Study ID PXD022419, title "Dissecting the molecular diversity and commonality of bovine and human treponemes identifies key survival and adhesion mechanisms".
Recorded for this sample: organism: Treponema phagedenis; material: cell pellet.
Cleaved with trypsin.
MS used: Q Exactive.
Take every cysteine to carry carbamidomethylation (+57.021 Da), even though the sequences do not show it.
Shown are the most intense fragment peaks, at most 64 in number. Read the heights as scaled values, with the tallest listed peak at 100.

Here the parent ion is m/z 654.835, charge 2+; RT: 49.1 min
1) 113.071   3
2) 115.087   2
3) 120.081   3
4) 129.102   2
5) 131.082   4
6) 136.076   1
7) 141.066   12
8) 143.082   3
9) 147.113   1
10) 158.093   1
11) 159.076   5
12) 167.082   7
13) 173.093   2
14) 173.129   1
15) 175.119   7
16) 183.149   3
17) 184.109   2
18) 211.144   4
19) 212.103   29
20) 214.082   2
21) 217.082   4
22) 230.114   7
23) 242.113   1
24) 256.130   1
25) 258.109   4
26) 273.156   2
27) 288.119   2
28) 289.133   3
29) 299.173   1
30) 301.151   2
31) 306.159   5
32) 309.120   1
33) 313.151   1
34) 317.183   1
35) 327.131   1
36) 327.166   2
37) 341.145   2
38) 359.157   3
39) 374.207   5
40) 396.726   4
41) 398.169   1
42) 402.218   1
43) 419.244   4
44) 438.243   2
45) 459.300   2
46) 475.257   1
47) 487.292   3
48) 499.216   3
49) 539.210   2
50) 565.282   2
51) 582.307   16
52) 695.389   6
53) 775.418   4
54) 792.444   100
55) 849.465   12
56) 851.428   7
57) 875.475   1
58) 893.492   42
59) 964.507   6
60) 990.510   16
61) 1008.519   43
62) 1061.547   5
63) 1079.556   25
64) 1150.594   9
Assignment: GTAADTPIYIMR
Assignment confidence: 99%
Mods: none | Molecular formula: C57H93N15O18S | Matched intensity: 87% | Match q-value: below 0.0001
Peak assignments: 115.09 internal AA-CO | 131.08 a2 | 136.08 Imm-Y | 141.07 b2-H2O | 143.08 internal AA | 158.09 y1-NH3 | 159.08 b2 | 173.09 internal TA | 175.12 y1 | 183.15 internal PI-CO | 211.14 internal PI | 212.10 b3-H2O | 217.08 internal DT | 230.11 b3 | 258.11 internal AAD | 273.16 a4 | 288.12 internal ADT | 289.13 y2-NH3 | 301.15 b4 | 306.16 y2 | 359.16 internal TAAD | 374.21 internal PIY | 396.73 y6²⁺ | 398.17 b5-H2O | 402.22 y3-NH3 | 419.24 y3 | 438.24 y7-H2O²⁺ | 475.26 internal TPIY | 487.29 internal PIYI | 499.22 b6-H2O | 565.28 y4-NH3 | 582.31 y4 | 695.39 y5 | 775.42 y6-NH3 | 792.44 y6 | 875.48 y7-H2O | 893.49 y7 | 990.51 y8-H2O | 1008.52 y8 | 1061.55 y9-H2O | 1079.56 y9 | 1150.59 y10